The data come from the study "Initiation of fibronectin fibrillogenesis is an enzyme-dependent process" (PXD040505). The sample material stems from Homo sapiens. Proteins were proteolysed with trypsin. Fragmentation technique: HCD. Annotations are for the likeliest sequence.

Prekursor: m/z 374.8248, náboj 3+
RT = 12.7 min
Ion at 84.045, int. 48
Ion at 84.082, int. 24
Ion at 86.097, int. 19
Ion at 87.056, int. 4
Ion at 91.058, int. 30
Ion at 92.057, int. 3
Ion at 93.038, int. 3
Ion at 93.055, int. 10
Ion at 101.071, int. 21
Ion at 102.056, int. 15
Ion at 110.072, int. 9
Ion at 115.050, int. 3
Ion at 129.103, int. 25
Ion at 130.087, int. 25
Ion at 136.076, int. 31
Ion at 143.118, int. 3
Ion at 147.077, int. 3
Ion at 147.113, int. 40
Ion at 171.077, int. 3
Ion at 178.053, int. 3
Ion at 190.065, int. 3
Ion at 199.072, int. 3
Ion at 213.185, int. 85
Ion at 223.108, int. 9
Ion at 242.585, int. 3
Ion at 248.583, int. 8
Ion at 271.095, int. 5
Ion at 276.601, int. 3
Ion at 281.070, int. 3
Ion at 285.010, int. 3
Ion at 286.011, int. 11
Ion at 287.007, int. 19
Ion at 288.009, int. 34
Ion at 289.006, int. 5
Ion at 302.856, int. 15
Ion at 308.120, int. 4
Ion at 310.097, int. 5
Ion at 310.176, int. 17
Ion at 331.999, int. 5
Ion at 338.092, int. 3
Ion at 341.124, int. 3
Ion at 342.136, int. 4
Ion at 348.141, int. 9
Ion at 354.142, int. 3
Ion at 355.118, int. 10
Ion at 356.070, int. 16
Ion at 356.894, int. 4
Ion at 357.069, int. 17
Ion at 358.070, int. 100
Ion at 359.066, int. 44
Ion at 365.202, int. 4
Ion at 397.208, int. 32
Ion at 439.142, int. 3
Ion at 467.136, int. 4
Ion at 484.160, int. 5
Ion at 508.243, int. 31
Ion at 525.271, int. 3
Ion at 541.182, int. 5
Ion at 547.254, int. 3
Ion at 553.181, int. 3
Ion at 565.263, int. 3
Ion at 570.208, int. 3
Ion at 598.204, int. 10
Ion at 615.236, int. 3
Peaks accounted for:
ion	m/z
y1	147.11
y2	310.18
y3	397.21
y4	525.27
b2	355.12
b3	484.16
b3++	242.59
b4	541.18
b4++	271.10
b5	598.20
y1-H2O	129.10
y1-NH3	130.09
y2-NH3++	147.08
y4-NH3	508.24
y5-NH3	565.26
a1	190.07
a5	570.21
Imm-E-H2O	84.05
Imm-K-NH3	84.08
Imm-Q	101.07
Imm-E	102.06
Imm-H	110.07
Imm-Y	136.08
Top hit: (cam)-C(cam)HEGGQSYK
Est. probability: 55%
Could also be: C(cam)H(cam)EGGQSYK, 20%; something unlisted, 25%
Measured neutral mass: 1121.453 Da